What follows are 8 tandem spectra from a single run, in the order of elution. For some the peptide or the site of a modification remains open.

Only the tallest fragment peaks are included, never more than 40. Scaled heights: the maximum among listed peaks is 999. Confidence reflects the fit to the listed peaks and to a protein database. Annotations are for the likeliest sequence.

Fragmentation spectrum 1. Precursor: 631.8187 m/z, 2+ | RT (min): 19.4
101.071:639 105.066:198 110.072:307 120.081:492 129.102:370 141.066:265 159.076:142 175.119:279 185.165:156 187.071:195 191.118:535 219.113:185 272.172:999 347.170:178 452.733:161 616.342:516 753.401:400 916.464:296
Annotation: y_1+ (175.119) | y_2+ (272.172) | y_5+ (616.342) | y_6+ (753.401) | y_7+ (916.464) | b_2+ (219.113) | b_3+ (347.170) | a_2+ (191.118) | imm(Q) (101.071) | imm(H) (110.072) | imm(F) (120.081)
Peptide: AFQYHSKEPR
Conf.: 99%
Other possibilities: none in contention
Cleavages seen: 6 of 9
Residues whose order the peaks leave open: A1-F2, S6-E8

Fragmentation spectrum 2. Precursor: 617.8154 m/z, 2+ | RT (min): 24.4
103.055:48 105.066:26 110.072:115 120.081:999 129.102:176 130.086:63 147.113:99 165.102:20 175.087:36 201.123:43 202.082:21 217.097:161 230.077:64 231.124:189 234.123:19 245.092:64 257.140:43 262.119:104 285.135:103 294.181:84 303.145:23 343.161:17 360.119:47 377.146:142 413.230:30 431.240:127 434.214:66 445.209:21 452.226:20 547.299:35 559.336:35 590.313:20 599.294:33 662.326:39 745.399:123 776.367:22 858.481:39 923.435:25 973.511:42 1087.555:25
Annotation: y_1+ (147.113) | y_2+ (294.181) | y_3+ (431.240) | y_4+ (559.336) | y_6+ (745.399) | y_7+ (858.481) | y_8+ (973.511) | y_9+ (1087.555) | b_2+ (262.119) | b_3+ (377.146) | y_1-H2O+ (129.102) | y_1-NH3+ (130.086) | y_3-H2O+ (413.230) | b_2-NH3+ (245.092) | b_3-NH3+ (360.119) | b_8-H2O+ (923.435) | a_2+ (234.123) | internal-ND-CO (202.082) | internal-ND (230.077) | internal-HF-CO (257.140) | internal-HF (285.135) | internal-NDL (343.161) | internal-GEKH (452.226) | imm(H) (110.072) | imm(F) (120.081)
Peptide: FNDLGEKHFK
Conf.: 99%
Other possibilities: none in contention
Cleavages seen: 8 of 9
Residues whose order the peaks leave open: G5-E6

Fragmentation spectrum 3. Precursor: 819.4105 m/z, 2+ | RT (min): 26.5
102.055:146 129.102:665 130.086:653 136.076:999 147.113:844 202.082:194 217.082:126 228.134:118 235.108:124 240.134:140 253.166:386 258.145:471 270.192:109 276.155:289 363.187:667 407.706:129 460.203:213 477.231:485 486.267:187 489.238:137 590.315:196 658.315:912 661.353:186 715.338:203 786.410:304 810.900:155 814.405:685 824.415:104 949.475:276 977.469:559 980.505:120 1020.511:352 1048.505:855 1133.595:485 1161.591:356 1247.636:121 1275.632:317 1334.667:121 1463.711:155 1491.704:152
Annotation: y_1+ (147.113) | y_2+ (276.155) | y_3+ (363.187) | y_4+ (477.231) | y_5+ (590.315) | y_6+ (661.353) | y_7+ (824.415) | y_9+ (980.505) | b_2+ (270.192) | b_4+ (486.267) | b_6+ (658.315) | b_7+ (715.338) | b_8+ (814.405) | b_8++ (407.706) | b_9+ (977.469) | b_9++ (489.238) | b_10+ (1048.505) | b_11+ (1161.591) | b_12+ (1275.632) | b_14+ (1491.704) | y_1-H2O+ (129.102) | y_1-NH3+ (130.086) | y_2-H2O+ (258.145) | y_4-NH3+ (460.203) | b_2-NH3+ (253.166) | a_8+ (786.410) | a_9+ (949.475) | a_10+ (1020.511) | a_11+ (1133.595) | a_12+ (1247.636) | a_14+ (1463.711) | precursor-NH3++ (810.900) | internal-NS (202.082) | internal-SE (217.082) | internal-LN (228.134) | internal-YA (235.108) | imm(E) (102.055) | imm(Y) (136.076)
Peptide: LRSEGDGVYALNSEK
Conf.: 99%
Other possibilities: none in contention
Cleavages seen: 11 of 14
Residues whose order the peaks leave open: L1-R2, S3-E4, G5-D6

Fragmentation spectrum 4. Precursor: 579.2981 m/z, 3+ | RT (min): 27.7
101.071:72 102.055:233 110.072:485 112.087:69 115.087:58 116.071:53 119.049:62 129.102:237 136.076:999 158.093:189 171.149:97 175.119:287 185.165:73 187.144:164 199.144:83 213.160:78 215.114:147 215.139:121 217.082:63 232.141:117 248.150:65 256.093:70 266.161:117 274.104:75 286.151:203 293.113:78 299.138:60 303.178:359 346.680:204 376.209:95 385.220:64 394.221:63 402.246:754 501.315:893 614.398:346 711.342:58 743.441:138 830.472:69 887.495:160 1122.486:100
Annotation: y_1+ (175.119) | y_2+ (232.141) | y_3+ (303.178) | y_4+ (402.246) | y_5+ (501.315) | y_6+ (614.398) | y_7+ (743.441) | y_8+ (830.472) | y_9+ (887.495) | b_2+ (266.161) | b_3+ (394.221) | b_9+ (1122.486) | y_1-NH3+ (158.093) | y_2-NH3+ (215.114) | y_3-NH3+ (286.151) | y_4-NH3+ (385.220) | b_2-H2O+ (248.150) | b_3-H2O+ (376.209) | internal-VV-CO (171.149) | internal-IV-CO (185.165) | internal-VV (199.144) | internal-IV (213.160) | internal-SE (217.082) | internal-EGS-H2O (256.093) | internal-EGS (274.104) | internal-YE (293.113) | imm(Q) (101.071) | imm(E) (102.055) | imm(H) (110.072) | imm(R-NH3) (112.087) | imm(Y) (136.076)
Peptide: HKQYYEGSEIVVAGR
Conf.: 99%
Other possibilities: none in contention
Cleavages seen: 11 of 14
Residues whose order the peaks leave open: H1-K2, Y4-E6

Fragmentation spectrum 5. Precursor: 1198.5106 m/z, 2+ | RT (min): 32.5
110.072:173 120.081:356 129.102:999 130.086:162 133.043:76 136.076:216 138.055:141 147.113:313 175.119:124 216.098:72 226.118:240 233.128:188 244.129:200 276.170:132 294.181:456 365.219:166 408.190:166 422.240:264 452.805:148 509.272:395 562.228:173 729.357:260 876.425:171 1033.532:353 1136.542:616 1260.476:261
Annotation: y_1+ (147.113) | y_2+ (294.181) | y_3+ (365.219) | y_4+ (422.240) | y_5+ (509.272) | y_7+ (729.357) | y_8+ (876.425) | y_10+ (1136.542) | b_5+ (562.228) | b_11+ (1260.476) | y_1-H2O+ (129.102) | y_1-NH3+ (130.086) | y_2-H2O+ (276.170) | internal-SGA (216.098) | internal-DK (244.129) | internal-PYF (408.190) | imm(H) (110.072) | imm(F) (120.081) | imm(C(cam)) (133.043) | imm(Y) (136.076)
Peptide: GTDKC(+57.02)AC(+57.02)SNHEPYFGYSGAFK
Conf.: 90%
Other possibilities: none in contention
Cleavages seen: 9 of 20
Residues whose order the peaks leave open: G1-C5, A6-E11, P12-Y13, G15-Y16

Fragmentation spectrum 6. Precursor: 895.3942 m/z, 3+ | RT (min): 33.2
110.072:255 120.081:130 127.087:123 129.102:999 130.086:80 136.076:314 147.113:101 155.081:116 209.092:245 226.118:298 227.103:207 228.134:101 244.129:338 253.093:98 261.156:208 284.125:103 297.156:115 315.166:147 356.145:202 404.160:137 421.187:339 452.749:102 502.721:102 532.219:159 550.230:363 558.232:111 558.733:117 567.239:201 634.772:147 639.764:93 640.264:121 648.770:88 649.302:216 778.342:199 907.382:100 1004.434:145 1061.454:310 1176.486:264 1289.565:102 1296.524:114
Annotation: y_1+ (147.113) | y_2+ (261.156) | y_3+ (421.187) | y_4+ (550.230) | y_5+ (649.302) | y_6+ (778.342) | y_7+ (907.382) | y_8+ (1004.434) | y_8++ (502.721) | y_9+ (1061.454) | y_10+ (1176.486) | y_11+ (1289.565) | b_2+ (244.129) | b_3+ (315.166) | b_10++ (567.239) | b_11+ (1296.524) | b_11++ (648.770) | y_1-H2O+ (129.102) | y_1-NH3+ (130.086) | y_3-NH3+ (404.160) | y_4-H2O+ (532.219) | b_2-H2O+ (226.118) | b_2-NH3+ (227.103) | b_3-H2O+ (297.156) | b_10-H2O++ (558.232) | b_11-H2O++ (639.764) | internal-GP-CO (127.087) | internal-GP (155.081) | internal-HD (253.093) | internal-GPE (284.125) | internal-PEE (356.145) | imm(H) (110.072) | imm(F) (120.081) | imm(Y) (136.076) | b_10-H2O++ isotope (558.733) | b_11-H2O++ isotope (640.264)
Peptide: DKATFGC(+57.02)HDTYVLDGPEEVEC(+57.02)NK
Conf.: 99%
Other possibilities: none in contention
Cleavages seen: 15 of 22
Residues whose order the peaks leave open: D1-K2, T4-T10

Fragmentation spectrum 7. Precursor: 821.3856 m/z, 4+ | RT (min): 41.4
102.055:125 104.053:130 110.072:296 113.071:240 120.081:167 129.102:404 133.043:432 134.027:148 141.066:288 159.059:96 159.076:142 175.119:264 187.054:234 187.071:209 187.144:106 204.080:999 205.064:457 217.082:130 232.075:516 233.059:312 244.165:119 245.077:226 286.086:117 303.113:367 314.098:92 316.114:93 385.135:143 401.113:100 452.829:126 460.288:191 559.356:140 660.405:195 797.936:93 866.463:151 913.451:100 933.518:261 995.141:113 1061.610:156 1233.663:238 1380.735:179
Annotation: y_1+ (175.119) | y_4+ (460.288) | y_5+ (559.356) | y_6+ (660.405) | y_8+ (933.518) | y_9+ (1061.610) | y_11+ (1233.663) | y_12+ (1380.735) | y_14++ (797.936) | y_15++ (866.463) | b_2+ (232.075) | b_3+ (303.113) | a_1+ (133.043) | a_2+ (204.080) | internal-SA-H2O (141.066) | internal-SA (159.076) | internal-AD (187.071) | internal-ES (217.082) | internal-DE (245.077) | internal-ADE (316.114) | imm(E) (102.055) | imm(H) (110.072) | imm(F) (120.081)
Peptide: C(+57.02)AADESAENC(+57.02)DKSLHTLFGDKLC(+57.02)TVATLR
Conf.: 90%
Other possibilities: none in contention
Cleavages seen: 12 of 28
Residues whose order the peaks leave open: C1-A2, D4-L14, T16-L17, G19-D20, L22-C23, A26-L28

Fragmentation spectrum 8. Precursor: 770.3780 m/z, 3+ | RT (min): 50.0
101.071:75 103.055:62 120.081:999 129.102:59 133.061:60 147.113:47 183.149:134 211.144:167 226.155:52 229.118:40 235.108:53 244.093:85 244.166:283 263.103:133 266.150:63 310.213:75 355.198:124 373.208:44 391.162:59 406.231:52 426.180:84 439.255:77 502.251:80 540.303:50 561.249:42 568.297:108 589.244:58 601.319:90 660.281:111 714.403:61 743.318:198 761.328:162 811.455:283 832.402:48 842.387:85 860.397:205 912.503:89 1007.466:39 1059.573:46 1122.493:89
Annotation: no ion series assigned
Peptide: none found

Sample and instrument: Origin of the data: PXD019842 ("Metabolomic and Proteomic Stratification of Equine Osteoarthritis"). This one is from Equus caballus. Sample details: material: synovial fluid; extract: native (no depletion). The proteins were cleaved with trypsin. Spectra were acquired on Q Exactive.